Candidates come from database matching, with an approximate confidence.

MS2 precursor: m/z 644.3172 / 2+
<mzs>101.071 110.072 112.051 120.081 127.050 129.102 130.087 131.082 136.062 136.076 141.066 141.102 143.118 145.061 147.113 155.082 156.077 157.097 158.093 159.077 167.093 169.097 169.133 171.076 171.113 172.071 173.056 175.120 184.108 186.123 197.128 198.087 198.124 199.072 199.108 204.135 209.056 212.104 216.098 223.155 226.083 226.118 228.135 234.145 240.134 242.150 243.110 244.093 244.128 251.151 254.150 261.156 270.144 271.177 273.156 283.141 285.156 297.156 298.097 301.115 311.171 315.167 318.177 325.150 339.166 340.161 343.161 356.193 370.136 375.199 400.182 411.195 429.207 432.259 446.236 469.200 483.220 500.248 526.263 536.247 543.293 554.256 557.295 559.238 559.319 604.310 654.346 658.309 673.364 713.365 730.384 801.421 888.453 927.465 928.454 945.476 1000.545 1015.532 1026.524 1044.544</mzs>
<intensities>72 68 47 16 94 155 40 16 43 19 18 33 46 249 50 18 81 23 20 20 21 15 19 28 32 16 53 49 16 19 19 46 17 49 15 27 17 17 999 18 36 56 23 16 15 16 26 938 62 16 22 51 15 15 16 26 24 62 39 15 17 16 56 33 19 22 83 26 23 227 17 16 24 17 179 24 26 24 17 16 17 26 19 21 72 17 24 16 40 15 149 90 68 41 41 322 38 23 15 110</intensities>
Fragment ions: 147.113 -> y1 +K, 261.156 -> y2 +N, 318.177 -> y3 +G, 375.199 -> y4 +G, 446.236 -> y5 +A, 559.319 -> y6 +L, 673.364 -> y7 +N, 730.384 -> y8 +G, 801.421 -> y9 +A, 888.453 -> y10 +S, 945.476 -> y11 +G, 1044.544 -> y12 +V, 173.056 -> b1 +(cam)-D, 244.093 -> b2 +A, 343.161 -> b3 +V, 400.182 -> b4 +G, 129.102 -> y1-H2O, 130.087 -> y1-NH3, 244.128 -> y2-NH3, 429.207 -> y5-NH3, 713.365 -> y8-NH3, 927.465 -> y11-H2O, 928.454 -> y11-NH3, 1026.524 -> y12-H2O, 226.083 -> b2-H2O, 325.150 -> b3-H2O, 469.200 -> b5-H2O, 145.061 -> a1, 216.098 -> a2, 315.167 -> a3, 131.082 -> internal SA-CO, 141.066 -> internal SA-H2O, 143.118 -> internal AV-CO, 157.097 -> internal VG, 159.077 -> internal SA, 171.113 -> internal AV, 172.071 -> internal GN, 228.135 -> internal NL, 242.150 -> internal LAG, 243.110 -> internal AGN, 285.156 -> internal GNL, 356.193 -> internal AGNL
Possible peptides:
  (cam)-DAVGSAGNLAGGNK	strong, 85%
  D(cam)AVGSAGNLAGGNK	very weak, 5%
Positional isomers that this scan does not fully resolve.
Modified residues: carbamidomethylation on the N-terminus; Molecular formula: C51H86N18O21

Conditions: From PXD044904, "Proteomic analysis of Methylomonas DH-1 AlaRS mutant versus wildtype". This one is from Methylomonas sp. The study asks why a single-point mutation (L219M) in alanyl-tRNA synthetase raises lactate tolerance in the methanotroph Methylomonas sp. DH-1. Whole-cell proteomes of strains carrying wild-type AlaRS or AlaRS L219M were compared under normal growth and lactate stress. Recorded for this sample: strain: DH-1; material: cells; medium: nitrate mineral salts medium with 20% methane. The protease used was trypsin. Instrument = Q Exactive Plus; fragmentation = HCD.